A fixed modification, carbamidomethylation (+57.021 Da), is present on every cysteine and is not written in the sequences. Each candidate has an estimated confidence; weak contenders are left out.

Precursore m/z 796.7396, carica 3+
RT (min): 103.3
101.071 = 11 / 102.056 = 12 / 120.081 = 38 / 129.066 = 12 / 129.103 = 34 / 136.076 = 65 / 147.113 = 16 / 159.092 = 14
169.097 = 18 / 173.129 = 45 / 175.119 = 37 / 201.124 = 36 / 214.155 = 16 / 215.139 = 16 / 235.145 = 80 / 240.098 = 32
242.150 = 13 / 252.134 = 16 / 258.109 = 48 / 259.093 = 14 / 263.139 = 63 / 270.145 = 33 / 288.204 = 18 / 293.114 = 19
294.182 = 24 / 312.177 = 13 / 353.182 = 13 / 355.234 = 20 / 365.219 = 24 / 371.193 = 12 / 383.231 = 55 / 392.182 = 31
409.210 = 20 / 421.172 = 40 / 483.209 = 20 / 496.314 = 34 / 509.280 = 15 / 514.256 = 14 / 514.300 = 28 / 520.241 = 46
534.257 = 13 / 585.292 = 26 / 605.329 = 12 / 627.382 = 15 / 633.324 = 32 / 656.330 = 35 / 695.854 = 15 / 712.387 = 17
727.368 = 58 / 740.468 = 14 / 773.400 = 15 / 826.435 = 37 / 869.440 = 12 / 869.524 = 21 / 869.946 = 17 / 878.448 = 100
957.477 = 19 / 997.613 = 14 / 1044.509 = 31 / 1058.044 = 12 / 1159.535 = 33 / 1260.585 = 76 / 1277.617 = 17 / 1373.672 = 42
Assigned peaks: 878.448 y17(2+); 235.145 a2; 1260.585 y12; 136.076 Imm-Y; 263.139 b2; 727.368 y7; 383.231 internal IPAT; 258.109 internal EQ; 520.241 b4; 1373.672 y13; 421.172 internal YEQ; 826.435 y8; 175.119 y1; 656.330 y6; 496.314 internal PATLI; 1159.535 y11; 270.145 internal PAT; 240.098 internal EQ-H2O; 633.324 b5; 1044.509 y10; 392.182 b3; 585.292 y5; 957.477 y9; 293.114 internal YE; 169.097 internal PA; 869.946 y17-H2O(2+) iso1; 215.139 internal TL; 252.134 internal PAT-H2O; 214.155 internal QI-CO; 514.256 y4; 242.150 internal QI; 353.182 internal EQI-H2O; 312.177 y2; 534.257 internal YEQI; 605.329 a5; 102.056 Imm-E; 869.440 y17-H2O(2+); 371.193 internal EQI; 101.071 Imm-Q
Sequence: VYEQIPATLITDSMVAAAMAHR (0.99)
Mods: none
Elemental formula: C104H170N28O32S2
Precursor error: -0.3 ppm
Intensity explained: 71%
Bonds covered: 16 of 21
Source protein: Methylthioribose-1-phosphate isomerase (MRI1, Q9BV20)
Organism: Homo sapiens
Measured neutral mass: 2387.197 Da

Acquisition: In terms of species, the sample is from Homo sapiens. The sample: material: bladder tissue; method: LC-MS/MS, Q Exactive HF. Precursors were fragmented using HCD.